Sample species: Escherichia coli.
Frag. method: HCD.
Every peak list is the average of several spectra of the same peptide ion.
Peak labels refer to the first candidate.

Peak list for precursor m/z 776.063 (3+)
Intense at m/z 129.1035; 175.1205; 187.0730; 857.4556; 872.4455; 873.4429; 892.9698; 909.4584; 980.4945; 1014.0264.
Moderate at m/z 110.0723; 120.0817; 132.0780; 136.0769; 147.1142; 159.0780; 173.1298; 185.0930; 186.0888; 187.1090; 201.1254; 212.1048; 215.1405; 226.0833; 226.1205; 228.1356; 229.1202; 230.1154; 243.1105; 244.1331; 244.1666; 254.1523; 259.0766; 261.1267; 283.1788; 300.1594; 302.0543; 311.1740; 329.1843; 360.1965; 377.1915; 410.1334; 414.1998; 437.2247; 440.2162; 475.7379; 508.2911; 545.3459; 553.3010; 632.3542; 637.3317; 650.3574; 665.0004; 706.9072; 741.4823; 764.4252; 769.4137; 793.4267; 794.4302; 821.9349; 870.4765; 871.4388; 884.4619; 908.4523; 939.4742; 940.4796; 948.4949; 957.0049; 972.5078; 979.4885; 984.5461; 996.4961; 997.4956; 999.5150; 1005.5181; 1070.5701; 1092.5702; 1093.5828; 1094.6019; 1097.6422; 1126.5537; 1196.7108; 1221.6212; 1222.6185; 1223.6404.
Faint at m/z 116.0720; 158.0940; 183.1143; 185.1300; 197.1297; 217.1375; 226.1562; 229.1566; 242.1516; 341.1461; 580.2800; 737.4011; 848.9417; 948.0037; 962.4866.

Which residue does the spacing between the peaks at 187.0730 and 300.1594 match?
Subtraction gives 113.0864, which matches the residue mass of leucine or isoleucine (L/I) (113.0841).

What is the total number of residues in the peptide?
Its length is 20 residues.

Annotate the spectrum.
[(175.1205, "y1"), (545.3459, "y4"), (650.3574, "y10^2"), (706.9072, "y11^2"), (764.4252, "y12^2"), (821.9349, "y13^2"), (857.4556, "y14^2"), (892.9698, "y15^2"), (957.0049, "y16^2"), (1014.0264, "y17^2"), (1070.5701, "y18^2"), (187.0730, "b2"), (300.1594, "b3"), (414.1998, "b4"), (158.0940, "y1-17"), (848.9417, "y14-17^2"), (948.4949, "y16-17^2"), (1005.5181, "y17-17^2"), (939.4742, "b17-17^2"), (159.0780, "a2")]

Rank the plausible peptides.
DALNQAADDLNQRLQDLKER
Estimated confidence: confident, 99%

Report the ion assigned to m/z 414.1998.
m/z 414.1998 corresponds to b4, i.e. the first 4 residues (DALN), charge 1+.